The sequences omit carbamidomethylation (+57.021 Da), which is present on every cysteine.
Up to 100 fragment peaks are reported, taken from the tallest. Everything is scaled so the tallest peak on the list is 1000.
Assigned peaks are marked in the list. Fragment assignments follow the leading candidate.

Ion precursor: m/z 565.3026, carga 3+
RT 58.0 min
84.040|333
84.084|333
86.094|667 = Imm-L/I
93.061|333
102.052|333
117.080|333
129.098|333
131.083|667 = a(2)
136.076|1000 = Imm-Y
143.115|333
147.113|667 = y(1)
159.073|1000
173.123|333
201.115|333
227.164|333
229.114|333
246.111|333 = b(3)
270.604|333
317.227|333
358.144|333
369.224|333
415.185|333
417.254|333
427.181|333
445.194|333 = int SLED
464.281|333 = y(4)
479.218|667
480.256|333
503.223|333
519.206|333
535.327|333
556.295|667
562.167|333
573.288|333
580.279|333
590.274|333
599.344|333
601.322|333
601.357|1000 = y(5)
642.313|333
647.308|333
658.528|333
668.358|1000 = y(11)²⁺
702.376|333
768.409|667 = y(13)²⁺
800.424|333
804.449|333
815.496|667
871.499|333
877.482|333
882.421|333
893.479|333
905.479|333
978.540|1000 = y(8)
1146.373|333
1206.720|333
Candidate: SASLEDIYLTHGFLK [secure]
Formula: C78H120N18O24 | Calculated monoisotopic mass: 1692.8723 Da | Mass error: +8.1 ppm | Share of listed intensity explained: 32% | Bonds covered: 7 of 14 | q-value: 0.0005 | From protein: Triosephosphate isomerase (tpiA, P56076) | Taxon: Helicobacter pylori

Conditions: Experimental condition: organism: Helicobacter pylori. For digestion, trypsin was used.